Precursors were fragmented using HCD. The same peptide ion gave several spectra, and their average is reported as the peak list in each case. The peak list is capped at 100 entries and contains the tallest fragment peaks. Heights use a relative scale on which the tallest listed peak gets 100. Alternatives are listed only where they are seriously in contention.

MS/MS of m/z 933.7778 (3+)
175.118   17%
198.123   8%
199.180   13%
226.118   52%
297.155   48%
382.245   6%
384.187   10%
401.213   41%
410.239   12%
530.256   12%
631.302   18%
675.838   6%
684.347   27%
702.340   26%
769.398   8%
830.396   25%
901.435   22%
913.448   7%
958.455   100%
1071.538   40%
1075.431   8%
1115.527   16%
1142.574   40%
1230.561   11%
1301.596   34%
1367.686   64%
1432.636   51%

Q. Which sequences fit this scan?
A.
  LLGSFNHGSMAN[Deamidated]AMPQALGAQATEPER (98%)

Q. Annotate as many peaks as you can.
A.
175.118 → y_1
401.213 → y_3
530.256 → y_4
631.302 → y_5
702.340 → y_6
830.396 → y_7
901.435 → y_8
958.455 → y_9
1071.538 → y_10
1142.574 → y_11
1367.686 → y_13
684.347 → y_13(2+)
769.398 → b_7
913.448 → b_9
1115.527 → b_11
1230.561 → b_12
1301.596 → b_13
1432.636 → b_14
384.187 → y_3-NH3
675.838 → y_13-NH3(2+)
199.180 → a_2
198.123 → PQ-CO internal
226.118 → PQ internal
297.155 → PQA internal
410.239 → PQAL internal

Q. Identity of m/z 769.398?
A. That's b_7 at m/z 769.398, in other words the first 7 residues (LLGSFNH), charge 1+.

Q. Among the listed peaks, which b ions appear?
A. b7, b9, b11, b12, b13 and b14.